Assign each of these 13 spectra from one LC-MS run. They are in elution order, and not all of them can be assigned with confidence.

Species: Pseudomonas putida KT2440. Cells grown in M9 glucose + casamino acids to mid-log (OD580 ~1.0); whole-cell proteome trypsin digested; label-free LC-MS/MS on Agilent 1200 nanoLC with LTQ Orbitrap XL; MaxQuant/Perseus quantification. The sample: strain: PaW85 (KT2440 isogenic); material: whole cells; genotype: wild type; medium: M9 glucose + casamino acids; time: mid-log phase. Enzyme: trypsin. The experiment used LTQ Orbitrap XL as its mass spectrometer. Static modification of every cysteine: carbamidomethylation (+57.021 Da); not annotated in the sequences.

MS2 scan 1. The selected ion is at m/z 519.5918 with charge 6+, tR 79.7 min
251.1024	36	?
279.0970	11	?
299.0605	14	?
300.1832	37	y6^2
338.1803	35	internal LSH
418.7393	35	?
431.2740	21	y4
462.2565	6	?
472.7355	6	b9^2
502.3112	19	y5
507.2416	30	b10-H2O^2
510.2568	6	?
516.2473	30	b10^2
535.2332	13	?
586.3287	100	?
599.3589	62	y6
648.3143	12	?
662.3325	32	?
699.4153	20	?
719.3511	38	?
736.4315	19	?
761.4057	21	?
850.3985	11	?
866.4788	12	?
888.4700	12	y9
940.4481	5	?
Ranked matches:
- ALSHPHSVDSLPTSANQEDHVSMAPAAGKR via the M+2 peak 0.60

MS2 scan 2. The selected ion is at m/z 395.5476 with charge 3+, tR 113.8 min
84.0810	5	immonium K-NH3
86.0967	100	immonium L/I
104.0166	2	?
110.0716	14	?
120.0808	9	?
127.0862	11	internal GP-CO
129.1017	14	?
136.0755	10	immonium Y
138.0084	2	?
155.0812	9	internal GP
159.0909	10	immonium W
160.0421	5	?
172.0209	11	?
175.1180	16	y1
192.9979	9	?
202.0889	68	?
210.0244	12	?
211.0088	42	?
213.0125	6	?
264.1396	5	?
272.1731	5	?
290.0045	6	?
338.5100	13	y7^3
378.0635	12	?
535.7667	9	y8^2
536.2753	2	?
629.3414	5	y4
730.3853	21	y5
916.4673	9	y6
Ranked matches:
- IGPWTYYKR via the M+1 peak 0.99
Order not shown by the fragments: Y6-K8

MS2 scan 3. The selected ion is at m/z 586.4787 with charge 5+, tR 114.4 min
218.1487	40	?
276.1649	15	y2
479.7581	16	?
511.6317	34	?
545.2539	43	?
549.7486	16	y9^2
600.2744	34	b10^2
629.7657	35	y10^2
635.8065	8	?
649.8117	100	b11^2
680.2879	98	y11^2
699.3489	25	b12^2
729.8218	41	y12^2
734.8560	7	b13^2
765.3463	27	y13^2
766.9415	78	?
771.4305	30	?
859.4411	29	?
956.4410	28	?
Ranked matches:
- MKEGIHPNYEVVAVTCSCGNKFETR via the M+2 peak 0.85
Order not shown by the fragments: M1-E10, S17-E23, T24-R25

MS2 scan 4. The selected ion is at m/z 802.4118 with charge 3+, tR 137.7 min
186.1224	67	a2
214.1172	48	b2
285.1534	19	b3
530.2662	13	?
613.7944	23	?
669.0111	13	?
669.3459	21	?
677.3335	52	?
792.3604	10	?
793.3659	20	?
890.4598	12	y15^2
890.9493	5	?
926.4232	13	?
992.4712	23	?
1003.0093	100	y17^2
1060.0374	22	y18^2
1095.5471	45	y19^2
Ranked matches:
- NVANPQGFGEGKEREIFNQIR via the M+2 peak 0.60

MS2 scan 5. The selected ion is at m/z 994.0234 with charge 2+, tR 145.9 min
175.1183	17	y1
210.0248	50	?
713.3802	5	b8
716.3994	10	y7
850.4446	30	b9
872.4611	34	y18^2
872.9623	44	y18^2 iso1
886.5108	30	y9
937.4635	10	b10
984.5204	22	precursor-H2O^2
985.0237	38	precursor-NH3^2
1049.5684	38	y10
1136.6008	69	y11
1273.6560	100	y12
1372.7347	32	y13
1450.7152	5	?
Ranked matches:
- LESGGGLVHSYGLAASQLAR via the M+1 peak 0.90
Order not shown by the fragments: L1-E2, S3-L7, G12-L13, A14-A19

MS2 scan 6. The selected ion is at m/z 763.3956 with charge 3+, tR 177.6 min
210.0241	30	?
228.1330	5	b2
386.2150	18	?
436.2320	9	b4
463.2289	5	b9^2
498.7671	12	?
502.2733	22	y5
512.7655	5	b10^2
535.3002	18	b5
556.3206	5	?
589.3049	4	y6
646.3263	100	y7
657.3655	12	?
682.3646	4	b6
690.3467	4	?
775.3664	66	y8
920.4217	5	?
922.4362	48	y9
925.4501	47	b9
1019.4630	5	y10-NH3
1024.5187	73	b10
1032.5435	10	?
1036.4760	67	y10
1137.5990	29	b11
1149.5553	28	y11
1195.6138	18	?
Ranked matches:
- VQHAVFGEGVILNFEGSGAQAR via the M+2 peak 0.99
Order not shown by the fragments: V1-Q2, H3-A4, G7-G9, G18-R22

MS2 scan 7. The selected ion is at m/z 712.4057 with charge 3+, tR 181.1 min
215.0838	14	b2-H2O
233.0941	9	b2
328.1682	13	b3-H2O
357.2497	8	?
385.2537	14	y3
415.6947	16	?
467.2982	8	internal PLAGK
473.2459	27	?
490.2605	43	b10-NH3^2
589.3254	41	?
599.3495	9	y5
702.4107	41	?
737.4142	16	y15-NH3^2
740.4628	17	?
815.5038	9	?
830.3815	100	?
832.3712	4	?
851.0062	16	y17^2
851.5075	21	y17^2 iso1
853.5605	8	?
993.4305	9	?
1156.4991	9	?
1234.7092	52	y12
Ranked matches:
- MTLSPLAGKPAPASVLVDIPR via the M+2 peak 0.90
Order not shown by the fragments: M1-T2, L3-S4, P5-K9, P10-L16, V17-D18, I19-R21

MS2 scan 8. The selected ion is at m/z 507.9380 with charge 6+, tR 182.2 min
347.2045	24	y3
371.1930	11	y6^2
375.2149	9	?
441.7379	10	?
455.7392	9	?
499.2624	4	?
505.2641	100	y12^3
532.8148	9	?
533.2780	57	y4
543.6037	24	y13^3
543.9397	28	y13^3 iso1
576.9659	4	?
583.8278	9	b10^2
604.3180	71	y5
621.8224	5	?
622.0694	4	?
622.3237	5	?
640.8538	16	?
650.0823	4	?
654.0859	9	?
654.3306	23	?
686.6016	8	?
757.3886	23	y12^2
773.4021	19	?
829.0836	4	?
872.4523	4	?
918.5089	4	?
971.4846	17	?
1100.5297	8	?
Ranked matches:
- SLVKEPNRELFVDWRPYLGHAWTAR via the M+2 peak 0.90
Order not shown by the fragments: S1-L10, F11-V12, W14-G19, T23-R25

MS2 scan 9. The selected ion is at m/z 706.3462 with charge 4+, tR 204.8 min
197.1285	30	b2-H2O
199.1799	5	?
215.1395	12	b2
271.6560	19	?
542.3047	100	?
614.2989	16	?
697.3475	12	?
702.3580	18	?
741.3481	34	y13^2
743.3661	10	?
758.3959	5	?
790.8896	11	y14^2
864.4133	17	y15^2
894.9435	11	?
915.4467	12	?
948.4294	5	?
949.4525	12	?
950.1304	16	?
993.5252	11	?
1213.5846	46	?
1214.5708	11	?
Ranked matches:
- LTEAELSTFTFVFEADDKEAESGRK via the M+2 peak 0.60

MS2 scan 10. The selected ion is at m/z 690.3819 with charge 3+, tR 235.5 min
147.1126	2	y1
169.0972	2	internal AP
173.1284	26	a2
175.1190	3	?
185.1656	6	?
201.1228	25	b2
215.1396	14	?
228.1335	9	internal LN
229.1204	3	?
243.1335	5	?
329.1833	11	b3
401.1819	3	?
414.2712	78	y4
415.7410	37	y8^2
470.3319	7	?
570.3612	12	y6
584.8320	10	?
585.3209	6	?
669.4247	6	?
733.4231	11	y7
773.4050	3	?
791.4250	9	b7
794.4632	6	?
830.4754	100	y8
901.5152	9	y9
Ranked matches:
- SLQLSYVLNM(+15.99)APYGVPGLK via the M+3 peak 0.65
- SLQISYVLNM(+15.99)APYGVPGLK via the M+3 peak 0.25

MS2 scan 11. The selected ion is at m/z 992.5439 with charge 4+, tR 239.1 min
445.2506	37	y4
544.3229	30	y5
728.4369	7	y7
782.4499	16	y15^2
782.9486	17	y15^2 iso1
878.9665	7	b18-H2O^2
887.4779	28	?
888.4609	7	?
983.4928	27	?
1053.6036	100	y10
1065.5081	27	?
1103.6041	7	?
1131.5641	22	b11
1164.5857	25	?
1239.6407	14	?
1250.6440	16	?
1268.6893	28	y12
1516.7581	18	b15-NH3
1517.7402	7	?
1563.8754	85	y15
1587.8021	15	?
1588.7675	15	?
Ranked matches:
- ASREELSGSTITLTSLGALGGIVSTPVVNTPEVAIVGVNR via the M+2 peak 0.60

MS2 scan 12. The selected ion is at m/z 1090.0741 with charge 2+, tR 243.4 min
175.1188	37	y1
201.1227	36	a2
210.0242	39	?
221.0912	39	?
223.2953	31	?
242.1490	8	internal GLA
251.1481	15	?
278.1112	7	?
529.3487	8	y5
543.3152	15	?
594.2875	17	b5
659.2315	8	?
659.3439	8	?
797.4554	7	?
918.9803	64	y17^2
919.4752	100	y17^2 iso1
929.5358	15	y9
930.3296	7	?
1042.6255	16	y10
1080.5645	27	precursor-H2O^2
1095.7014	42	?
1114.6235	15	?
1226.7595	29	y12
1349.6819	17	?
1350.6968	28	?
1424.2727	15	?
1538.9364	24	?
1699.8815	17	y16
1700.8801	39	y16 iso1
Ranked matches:
- DILHDQDDLALTEAVIGLAR via the M+1 peak 0.90
Order not shown by the fragments: D1-L3, Q6-D8, L9-A10, T12-V15, I16-A19

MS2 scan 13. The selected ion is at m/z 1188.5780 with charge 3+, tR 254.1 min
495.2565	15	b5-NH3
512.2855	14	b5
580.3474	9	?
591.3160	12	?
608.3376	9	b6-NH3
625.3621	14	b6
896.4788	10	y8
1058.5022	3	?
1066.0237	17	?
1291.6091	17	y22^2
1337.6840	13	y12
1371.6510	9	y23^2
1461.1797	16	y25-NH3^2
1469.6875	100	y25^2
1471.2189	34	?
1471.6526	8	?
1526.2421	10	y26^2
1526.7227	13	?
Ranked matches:
- LGVNQLPVCPDYHELDDFIEAQLAAHEEVLK via the M+1 peak 0.60